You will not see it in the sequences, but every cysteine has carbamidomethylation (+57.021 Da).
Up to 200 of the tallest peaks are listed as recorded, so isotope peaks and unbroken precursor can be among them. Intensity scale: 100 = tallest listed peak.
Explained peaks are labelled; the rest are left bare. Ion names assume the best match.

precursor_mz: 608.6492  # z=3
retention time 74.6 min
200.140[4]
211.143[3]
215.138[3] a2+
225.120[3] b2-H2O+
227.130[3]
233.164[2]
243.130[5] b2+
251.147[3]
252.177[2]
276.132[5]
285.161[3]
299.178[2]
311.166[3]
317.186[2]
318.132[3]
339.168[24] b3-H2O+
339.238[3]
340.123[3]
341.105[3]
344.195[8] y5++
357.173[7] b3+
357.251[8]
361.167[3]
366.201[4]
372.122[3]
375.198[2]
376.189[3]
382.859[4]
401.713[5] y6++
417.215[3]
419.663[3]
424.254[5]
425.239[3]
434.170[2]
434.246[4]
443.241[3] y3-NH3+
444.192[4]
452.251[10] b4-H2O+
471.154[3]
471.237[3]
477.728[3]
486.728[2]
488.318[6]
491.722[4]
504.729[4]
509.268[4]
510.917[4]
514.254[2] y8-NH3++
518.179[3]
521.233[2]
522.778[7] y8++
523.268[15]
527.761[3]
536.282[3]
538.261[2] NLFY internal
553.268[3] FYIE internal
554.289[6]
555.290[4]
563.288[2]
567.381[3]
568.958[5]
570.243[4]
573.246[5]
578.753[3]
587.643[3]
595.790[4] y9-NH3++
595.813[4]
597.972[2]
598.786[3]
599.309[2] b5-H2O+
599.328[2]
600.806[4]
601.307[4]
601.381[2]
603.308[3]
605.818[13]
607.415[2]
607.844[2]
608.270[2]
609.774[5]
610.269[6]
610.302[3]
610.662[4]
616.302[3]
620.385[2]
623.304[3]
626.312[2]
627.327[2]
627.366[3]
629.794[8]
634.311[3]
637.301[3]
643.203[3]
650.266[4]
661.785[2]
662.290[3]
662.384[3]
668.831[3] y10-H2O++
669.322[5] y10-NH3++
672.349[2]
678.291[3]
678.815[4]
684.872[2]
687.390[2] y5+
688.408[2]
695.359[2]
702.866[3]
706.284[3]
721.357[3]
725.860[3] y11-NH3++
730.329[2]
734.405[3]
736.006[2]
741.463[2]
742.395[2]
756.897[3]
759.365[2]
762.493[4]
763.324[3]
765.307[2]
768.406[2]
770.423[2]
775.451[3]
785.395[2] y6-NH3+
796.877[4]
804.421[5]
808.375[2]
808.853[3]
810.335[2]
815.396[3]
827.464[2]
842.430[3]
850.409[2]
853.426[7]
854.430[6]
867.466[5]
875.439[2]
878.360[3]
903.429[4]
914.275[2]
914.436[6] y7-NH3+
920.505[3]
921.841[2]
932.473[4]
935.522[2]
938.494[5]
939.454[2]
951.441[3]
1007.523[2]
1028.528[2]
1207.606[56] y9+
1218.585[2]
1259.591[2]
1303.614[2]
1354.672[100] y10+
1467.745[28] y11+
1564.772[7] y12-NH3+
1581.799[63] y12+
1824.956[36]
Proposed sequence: EINLFYIEDNLRER
Conf.: 99%
Not ruled out: none
PTMs: none | Molecular formula: C81H126N22O26 | Calculated monoisotopic mass: 1822.9214 Da | Intensity explained: 43% | Species: Flavobacterium johnsoniae

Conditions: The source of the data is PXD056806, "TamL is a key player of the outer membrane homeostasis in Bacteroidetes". The analysed material came from Flavobacterium johnsoniae. Recorded for this sample: medium: CYE medium. Enzymatic digestion was performed using trypsin. Instrument for these spectra: timsTOF Pro.